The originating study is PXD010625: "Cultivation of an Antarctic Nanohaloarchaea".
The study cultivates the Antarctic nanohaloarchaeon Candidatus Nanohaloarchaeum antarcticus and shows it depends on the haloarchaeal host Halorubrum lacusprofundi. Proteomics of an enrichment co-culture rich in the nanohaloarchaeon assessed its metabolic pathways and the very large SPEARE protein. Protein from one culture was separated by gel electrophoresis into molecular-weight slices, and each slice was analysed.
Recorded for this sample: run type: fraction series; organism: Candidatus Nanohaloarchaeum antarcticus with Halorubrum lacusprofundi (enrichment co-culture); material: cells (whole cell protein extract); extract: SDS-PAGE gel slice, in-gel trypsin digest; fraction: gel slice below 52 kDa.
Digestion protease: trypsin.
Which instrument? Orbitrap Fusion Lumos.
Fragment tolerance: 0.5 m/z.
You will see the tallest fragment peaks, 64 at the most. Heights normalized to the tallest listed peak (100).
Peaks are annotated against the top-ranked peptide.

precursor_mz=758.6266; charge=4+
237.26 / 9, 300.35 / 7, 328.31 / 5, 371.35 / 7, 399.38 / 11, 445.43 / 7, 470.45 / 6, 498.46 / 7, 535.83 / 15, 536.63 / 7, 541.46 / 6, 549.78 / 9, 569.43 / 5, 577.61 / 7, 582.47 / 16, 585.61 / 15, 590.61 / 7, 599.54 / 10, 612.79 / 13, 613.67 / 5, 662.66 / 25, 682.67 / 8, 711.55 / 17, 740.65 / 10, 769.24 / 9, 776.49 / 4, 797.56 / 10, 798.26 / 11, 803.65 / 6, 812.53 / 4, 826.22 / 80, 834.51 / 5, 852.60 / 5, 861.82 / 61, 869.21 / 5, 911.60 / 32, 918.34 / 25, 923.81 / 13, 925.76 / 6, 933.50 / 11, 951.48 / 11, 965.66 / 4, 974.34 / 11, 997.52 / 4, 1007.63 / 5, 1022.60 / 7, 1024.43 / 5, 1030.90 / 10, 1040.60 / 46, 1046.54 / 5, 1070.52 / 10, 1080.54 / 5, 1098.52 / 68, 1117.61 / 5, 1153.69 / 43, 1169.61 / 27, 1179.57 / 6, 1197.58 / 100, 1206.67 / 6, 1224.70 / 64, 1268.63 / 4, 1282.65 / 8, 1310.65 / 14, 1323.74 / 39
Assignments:
- a2, 237.26
- y4, 445.43
- b9²⁺, 549.78
- y10²⁺, 577.61
- y5, 582.47
- b10²⁺, 599.54
- y19³⁺ or y11²⁺, 612.79
- y12²⁺, 662.66
- y6, 711.55
- y14²⁺, 740.65
- y15²⁺, 769.24
- y16²⁺, 797.56
- y17²⁺, 826.22
- y18-H2O²⁺, 852.60
- y18²⁺, 861.82
- y8, 911.60
- y19²⁺, 918.34
- b8-H2O, 933.50
- b8, 951.48
- y9-H2O, 1022.60
- y9, 1040.60
- a9, 1070.52
- b9-H2O, 1080.54
- b9, 1098.52
- y10, 1153.69
- a10, 1169.61
- b10-H2O, 1179.57
- b10, 1197.58
- y11-H2O, 1206.67
- y11, 1224.70
- a11, 1282.65
- b11, 1310.65
- y12, 1323.74
Proposed sequence: TYDENRDGFVIAGGGGVVALESLEHAQAR
ID confidence: 99%
Formula: C130H203N39O45; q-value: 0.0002; Observed mass: 3030.477 Da; Order not fixed by the main ion series: T1-G8, G16-V17, S22-L23, A26-R29